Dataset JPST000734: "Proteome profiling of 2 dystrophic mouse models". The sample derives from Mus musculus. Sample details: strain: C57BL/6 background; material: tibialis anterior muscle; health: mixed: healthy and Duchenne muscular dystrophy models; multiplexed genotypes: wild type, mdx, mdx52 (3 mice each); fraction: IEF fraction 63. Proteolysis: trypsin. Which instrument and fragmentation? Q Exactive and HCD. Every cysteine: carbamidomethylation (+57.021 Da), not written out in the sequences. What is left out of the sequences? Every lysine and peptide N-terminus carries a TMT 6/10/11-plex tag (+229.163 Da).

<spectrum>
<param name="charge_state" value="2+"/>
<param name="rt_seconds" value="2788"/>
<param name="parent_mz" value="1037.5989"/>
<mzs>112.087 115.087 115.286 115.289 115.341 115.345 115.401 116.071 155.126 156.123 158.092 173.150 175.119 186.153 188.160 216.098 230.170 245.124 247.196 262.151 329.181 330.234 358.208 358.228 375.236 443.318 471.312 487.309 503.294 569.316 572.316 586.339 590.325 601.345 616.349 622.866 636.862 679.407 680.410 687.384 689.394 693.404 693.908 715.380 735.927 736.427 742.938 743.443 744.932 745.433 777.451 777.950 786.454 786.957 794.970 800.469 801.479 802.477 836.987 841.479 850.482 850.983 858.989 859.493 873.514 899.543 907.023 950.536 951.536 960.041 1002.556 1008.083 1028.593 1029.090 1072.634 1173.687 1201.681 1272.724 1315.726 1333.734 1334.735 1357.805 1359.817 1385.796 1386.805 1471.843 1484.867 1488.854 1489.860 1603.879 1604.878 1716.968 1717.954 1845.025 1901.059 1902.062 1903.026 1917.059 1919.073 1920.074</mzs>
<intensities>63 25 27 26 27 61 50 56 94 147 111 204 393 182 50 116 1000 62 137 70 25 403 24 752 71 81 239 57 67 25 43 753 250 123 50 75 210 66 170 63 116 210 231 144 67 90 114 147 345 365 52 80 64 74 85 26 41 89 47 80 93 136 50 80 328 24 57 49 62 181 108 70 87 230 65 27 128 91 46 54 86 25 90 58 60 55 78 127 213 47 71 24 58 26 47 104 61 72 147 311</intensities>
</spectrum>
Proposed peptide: QLDEKEALVSQLSR
Certainty: firm, 99%
Lower-ranked matches: none in contention
Formula: C84[13C]8H158N22[15N]2O29
Theoretical neutral mass: 2073.1836 Da
Error: -0.2 ppm
Intensity explained: 77%
Backbone bonds with an ion: 13 of 13
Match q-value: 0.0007
Source protein: Myosin-2 (Myh2, G3UW82)
Residues: 1297-1310
Species: Mus musculus
Precursor neutral mass: 2073.183 Da
Order not fixed by the main ion series: none
Ion assignments: 230.170 -> cleaved tag; 586.339 -> b3; 358.228 -> b1; 330.234 -> a1; 175.119 -> y1; 745.433 -> y11++ iso1; 744.932 -> y11++; 873.514 -> y8; 590.325 -> y5; 471.312 -> b2; 693.908 -> b8++ iso1; 1029.090 -> parent-NH3++; 1489.860 -> y11 iso1; 693.404 -> b8++; 636.862 -> b7++; 680.410 -> y10++; 743.443 -> b9++ iso1; 715.380 -> b4; 850.983 -> b11++ iso1; 1201.681 -> b6; 1488.854 -> y11; 689.394 -> y6; 216.098 -> SQ internal; 742.938 -> b9++; 158.092 -> y1-NH3; 1002.556 -> y9; 850.482 -> b11++; 1272.724 -> b7; 736.427 -> y11-H2O++ iso1; 1359.817 -> y10; 802.477 -> y7; 1028.593 -> parent-H2O++; 443.318 -> a2; 841.479 -> b11-H2O++; 859.493 -> y13++ iso1; 777.950 -> b10-H2O++ iso1; 1484.867 -> b9; 786.957 -> b10++ iso1; 1604.878 -> y12 iso1; 375.236 -> y3; 262.151 -> y2; 735.927 -> y11-H2O++; 503.294 -> y4; 1072.634 -> b5; 786.454 -> b10++; 687.384 -> a4; 112.087 -> immonium R-NH3; 245.124 -> y2-NH3; 1386.805 -> b8 iso1; 1385.796 -> b8; 907.023 -> b12++; 487.309 -> EK internal; 777.451 -> b10-H2O++; 858.989 -> y13++; 616.349 -> EKE internal; 950.536 -> b13++; 1603.879 -> y12; 572.316 -> y5-H2O; 1173.687 -> a6; 329.181 -> SQL internal; 569.316 -> b3-NH3; 1357.805 -> a8; 1716.968 -> y13; 358.208 -> y3-NH3